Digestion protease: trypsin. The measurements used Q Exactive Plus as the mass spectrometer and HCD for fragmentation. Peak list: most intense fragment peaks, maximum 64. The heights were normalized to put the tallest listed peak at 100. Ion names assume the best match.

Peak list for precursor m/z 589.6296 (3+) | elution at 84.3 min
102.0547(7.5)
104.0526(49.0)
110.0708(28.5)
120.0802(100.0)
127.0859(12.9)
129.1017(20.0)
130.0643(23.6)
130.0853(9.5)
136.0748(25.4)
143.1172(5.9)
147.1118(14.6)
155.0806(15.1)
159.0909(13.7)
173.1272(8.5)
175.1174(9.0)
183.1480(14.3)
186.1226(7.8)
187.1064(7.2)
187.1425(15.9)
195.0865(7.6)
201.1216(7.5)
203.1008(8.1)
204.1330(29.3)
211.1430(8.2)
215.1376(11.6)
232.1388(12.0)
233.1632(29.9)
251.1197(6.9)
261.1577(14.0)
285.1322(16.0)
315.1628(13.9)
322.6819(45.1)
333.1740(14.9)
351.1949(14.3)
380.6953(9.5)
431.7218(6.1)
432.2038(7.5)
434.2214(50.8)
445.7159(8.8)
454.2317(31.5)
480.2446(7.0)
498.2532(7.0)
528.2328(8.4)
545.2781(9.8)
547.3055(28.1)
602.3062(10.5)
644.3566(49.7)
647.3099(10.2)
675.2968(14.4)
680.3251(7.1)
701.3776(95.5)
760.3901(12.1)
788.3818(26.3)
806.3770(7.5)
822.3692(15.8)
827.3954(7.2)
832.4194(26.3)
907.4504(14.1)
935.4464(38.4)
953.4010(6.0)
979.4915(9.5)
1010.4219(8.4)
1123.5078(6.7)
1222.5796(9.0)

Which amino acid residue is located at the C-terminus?
K (lysine).

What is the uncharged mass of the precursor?
M = (m/z − 1.00728) × 3 = 1765.867 Da.

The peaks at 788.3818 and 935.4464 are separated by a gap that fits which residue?
For a gap of 147.0646, the match is phenylalanine (F), with residue mass 147.0684.

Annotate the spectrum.
y(1) +K 147.1118
y(2) +G 204.1330
y(3) +E 333.1740
y(4) +T 434.2214
y(5) +L 547.3055
y(6) +P 644.3566
y(6)^2+ 322.6819
y(7) +G 701.3776
y(7)^2+ 351.1949
y(8) +M 832.4194
y(9) +F 979.4915
y(11) +GW 1222.5796
y(12)^2+ +H 680.3251
y(14)^2+ +FF 827.3954
b(2) +IF 261.1577
b(4) +FH 545.2781
b(5) +G 602.3062
b(6) +W 788.3818
b(7) +F 935.4464
b(9) +MG 1123.5078
y(1)-H2O 129.1017
y(1)-NH3 130.0853
y(2)-H2O 186.1226
y(2)-NH3 187.1064
y(3)-H2O 315.1628
a(2) 233.1632
a(6) 760.3901
a(7) 907.4504
internal GP-CO 127.0859
internal GP 155.0806
internal PL-CO 183.1480
internal LT-CO 187.1425
internal HG 195.0865
internal PL 211.1430
internal LT 215.1376
internal FH 285.1322
internal PLTEG 498.2532
internal FHGW 528.2328
immonium E 102.0547
immonium M 104.0526
immonium H 110.0708
immonium F 120.0802
immonium W 159.0909

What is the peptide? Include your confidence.
#1 IFFHGWFMGPLTEGK 99%

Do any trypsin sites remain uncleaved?
Zero.